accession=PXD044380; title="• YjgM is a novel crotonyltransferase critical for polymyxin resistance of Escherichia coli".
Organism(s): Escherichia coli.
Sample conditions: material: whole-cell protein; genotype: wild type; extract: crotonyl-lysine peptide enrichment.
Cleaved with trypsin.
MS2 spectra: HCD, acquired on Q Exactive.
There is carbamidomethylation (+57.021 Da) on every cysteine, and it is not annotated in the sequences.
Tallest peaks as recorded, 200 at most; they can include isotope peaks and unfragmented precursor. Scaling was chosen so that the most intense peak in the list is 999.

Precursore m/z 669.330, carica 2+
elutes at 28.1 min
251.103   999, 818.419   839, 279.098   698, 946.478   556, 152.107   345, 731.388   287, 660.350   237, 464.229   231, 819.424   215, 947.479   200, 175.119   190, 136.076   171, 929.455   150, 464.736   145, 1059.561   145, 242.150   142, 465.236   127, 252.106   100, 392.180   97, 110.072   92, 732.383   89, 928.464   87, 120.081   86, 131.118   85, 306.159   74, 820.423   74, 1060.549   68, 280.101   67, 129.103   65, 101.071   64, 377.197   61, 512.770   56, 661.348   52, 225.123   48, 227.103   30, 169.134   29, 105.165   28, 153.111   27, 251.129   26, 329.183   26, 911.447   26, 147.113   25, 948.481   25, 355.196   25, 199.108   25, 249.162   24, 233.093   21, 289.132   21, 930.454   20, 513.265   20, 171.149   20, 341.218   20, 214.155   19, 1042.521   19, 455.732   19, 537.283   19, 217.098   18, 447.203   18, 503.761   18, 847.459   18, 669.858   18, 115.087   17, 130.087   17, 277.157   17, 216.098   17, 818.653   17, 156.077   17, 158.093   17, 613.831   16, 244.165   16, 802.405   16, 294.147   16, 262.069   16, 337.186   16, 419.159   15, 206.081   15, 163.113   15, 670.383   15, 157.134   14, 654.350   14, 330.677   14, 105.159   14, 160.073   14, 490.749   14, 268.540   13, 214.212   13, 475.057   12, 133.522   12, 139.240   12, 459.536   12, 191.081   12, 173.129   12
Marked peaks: 175.119 [y1 +R]; 306.159 [y2 +M]; 377.197 [y3 +A]; 464.229 [y4 +S]; 660.350 [y5 +K(cr)]; 330.677 [y5^2]; 731.388 [y6 +A]; 818.419 [y7 +S]; 946.478 [y8 +Q]; 1059.561 [y9 +L]; 279.098 [b2 +DY]; 392.180 [b3 +L]; 158.093 [y1-NH3]; 289.132 [y2-NH3]; 447.203 [y4-NH3]; 928.464 [y8-H2O]; 929.455 [y8-NH3]; 251.103 [a2]; 214.155 [internal LQ-CO]; 216.098 [internal QS]; 242.150 [internal LQ]; 249.162 [internal YL-CO]; 277.157 [internal YL]; 329.183 [internal LQS]; 337.186 [internal SAK(cr)-H2O]; 355.196 [internal SAK(cr)]; 101.071 [Imm-Q]; 136.076 [Imm-Y]; 252.106 [a2+i]; 280.101 [b2+i]; 465.236 [y4+i]; 661.348 [y5+i]; 819.424 [y7+i]; 820.423 [y7+2i]; 930.454 [y8-NH3+i]; 947.479 [y8+i]; 948.481 [y8+2i]
Candidates, best first:
1. DYLQSAK(cr)SAMR - very high
Intensity explained: 77%
Cleavages seen: 9 of 10
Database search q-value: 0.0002
Taxon: Escherichia coli
Stretches of unproven order: D1-Y2